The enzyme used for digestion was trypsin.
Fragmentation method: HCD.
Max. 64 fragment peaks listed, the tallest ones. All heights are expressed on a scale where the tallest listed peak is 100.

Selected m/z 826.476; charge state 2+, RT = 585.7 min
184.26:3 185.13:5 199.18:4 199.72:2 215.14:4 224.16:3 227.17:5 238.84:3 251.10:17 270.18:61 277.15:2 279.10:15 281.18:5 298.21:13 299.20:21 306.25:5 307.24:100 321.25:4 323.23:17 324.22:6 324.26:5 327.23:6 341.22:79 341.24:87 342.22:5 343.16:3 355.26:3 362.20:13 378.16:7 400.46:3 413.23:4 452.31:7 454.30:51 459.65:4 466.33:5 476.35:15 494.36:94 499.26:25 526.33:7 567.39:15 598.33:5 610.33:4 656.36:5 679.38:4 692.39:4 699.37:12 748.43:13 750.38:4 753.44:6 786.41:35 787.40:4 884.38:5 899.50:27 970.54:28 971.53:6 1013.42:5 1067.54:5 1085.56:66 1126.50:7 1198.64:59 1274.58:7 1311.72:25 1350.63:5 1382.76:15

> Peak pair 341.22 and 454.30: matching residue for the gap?
Gap 113.08: leucine or isoleucine (L/I), residue mass 113.08.

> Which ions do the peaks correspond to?
b(3) = 341.22; y(10) = 1085.56; b(2) = 270.18; y(11) = 1198.64; b(4) = 454.30; y(7) = 786.41; y(9) = 970.54; y(8) = 899.50; y(12) = 1311.72; y(4) = 499.26; y(13) = 1382.76; b(5) = 567.39; y(3) = 362.20; LAL internal = 298.21; y(14)(2+) = 748.43; y(6) = 699.37; b(7) = 753.44; LA internal = 185.13; LL internal = 227.17; y(5) = 598.33; y(12)(2+) = 656.36; y(10)-H2O = 1067.54; LL-CO internal = 199.18

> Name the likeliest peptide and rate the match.
[Carbamyl]-ILALLDALSTVHSQK (confidence 99%)

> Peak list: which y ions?
y3, y4, y5, y6, y7, y8, y9, y10, y11, y12, y13 and y14.